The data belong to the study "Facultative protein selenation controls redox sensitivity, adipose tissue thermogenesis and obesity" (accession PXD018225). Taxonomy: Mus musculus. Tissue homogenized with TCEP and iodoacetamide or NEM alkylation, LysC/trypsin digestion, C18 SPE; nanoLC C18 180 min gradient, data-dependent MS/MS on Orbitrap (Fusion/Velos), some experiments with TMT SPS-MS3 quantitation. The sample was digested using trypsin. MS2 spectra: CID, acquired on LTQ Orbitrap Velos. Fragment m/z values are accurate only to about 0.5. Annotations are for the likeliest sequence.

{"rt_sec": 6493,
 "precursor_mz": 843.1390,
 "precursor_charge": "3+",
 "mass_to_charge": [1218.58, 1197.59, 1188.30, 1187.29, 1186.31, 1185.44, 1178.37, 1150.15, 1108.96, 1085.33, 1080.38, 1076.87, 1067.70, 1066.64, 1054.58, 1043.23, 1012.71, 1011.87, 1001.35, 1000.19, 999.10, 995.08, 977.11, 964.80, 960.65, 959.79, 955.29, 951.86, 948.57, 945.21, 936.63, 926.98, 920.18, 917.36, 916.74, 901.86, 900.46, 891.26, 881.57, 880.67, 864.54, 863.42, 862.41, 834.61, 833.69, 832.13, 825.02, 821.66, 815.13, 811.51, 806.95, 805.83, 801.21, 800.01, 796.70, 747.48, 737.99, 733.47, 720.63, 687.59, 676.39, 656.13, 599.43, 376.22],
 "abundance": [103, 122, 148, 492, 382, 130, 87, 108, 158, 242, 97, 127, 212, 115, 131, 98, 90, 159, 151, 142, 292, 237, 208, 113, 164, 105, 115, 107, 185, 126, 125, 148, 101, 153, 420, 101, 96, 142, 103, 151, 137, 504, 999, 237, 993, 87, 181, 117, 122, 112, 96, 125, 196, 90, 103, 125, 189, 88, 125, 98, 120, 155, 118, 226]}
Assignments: 376.22 y1+ | 733.47 y2+ | 880.67 y3+ | 1066.64 y4+ | 1197.59 y5+ | 720.63 y7++ | 833.69 y9++ | 891.26 y10++ | 1011.87 y13++ | 1085.33 y14++ | 676.39 b4+ | 747.48 b5+ | 862.41 b6+ | 863.42 b6+ M+1 | 881.57 y3+ M+1
Putative peptide: (+229.16)-EFGIADPEEIMWFK(+229.16)K(+229.16)
P(correct): 99%
Calculated mass: 2526.3801 Da
Precursor error: +6.0 ppm
Explained intensity: 36%
Protein: Peroxisomal acyl-coenzyme A oxidase 1 (Acox1, Q9R0H0)
Position in protein: 76-90
Organism: Mus musculus
Observed mass: 2526.395 Da